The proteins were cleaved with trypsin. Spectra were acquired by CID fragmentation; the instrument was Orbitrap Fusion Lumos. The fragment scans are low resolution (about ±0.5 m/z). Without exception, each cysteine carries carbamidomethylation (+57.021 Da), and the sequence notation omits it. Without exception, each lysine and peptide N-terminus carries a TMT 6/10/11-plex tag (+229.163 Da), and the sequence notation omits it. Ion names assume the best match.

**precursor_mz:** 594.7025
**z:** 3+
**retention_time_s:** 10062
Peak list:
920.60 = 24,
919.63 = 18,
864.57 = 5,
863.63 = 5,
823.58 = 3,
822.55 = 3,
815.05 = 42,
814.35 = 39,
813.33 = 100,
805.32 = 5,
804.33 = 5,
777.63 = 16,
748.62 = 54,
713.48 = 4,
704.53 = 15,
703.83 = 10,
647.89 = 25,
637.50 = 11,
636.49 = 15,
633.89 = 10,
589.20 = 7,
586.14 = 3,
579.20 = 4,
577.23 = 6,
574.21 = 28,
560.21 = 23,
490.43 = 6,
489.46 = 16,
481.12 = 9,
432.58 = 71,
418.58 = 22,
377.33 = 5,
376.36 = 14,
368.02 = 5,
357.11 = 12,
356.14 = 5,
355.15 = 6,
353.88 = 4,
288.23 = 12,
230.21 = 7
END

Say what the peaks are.
432.58,b3 2+
574.21,b5 2+
919.63,y5
489.46,y2
636.49,y3
376.36,y1
703.83,y7 2+ or b7 2+
481.12,b4 2+
490.43,y2 13C
368.02,b2 2+
863.63,b3
822.55,y4

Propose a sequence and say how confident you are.
  FKEPWFLK [99%]

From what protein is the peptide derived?
Zinc finger protein 516 (ZNF516, Q92618), residues 285 to 292 (other genes whose proteins hold it: 3).